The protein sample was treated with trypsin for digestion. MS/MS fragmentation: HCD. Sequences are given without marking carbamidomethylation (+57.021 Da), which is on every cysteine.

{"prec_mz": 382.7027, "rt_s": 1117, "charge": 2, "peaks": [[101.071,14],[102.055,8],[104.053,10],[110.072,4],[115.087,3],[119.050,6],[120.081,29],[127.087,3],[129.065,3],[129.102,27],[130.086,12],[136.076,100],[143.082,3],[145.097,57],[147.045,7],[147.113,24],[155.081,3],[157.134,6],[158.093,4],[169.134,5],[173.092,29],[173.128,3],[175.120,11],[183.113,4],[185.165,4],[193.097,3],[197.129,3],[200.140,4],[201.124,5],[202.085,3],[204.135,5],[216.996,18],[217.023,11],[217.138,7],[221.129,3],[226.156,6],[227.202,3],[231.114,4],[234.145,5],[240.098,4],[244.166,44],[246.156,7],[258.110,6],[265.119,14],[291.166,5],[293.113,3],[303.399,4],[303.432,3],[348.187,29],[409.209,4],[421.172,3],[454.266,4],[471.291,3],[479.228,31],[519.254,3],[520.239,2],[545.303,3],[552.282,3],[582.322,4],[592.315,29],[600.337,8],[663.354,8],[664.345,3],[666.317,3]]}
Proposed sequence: TAIMGGSK [0.99]
Modifications: none
Mass error: +1.3 ppm
Intensity explained: 40%
Bond coverage: 7 of 7
Precursor neutral mass: 763.391 Da
Termini: one end was not made by the enzyme
Peak identities: 147.11 y1 +K, 234.15 y2 +S, 291.17 y3 +G, 348.19 y4 +G, 479.23 y5 +M, 592.32 y6 +I, 663.35 y7 +A, 173.09 b2 +TA, 129.10 y1-H2O, 130.09 y1-NH3, 231.11 y5-H2O++, 155.08 b2-H2O, 145.10 a2, 104.05 Imm-M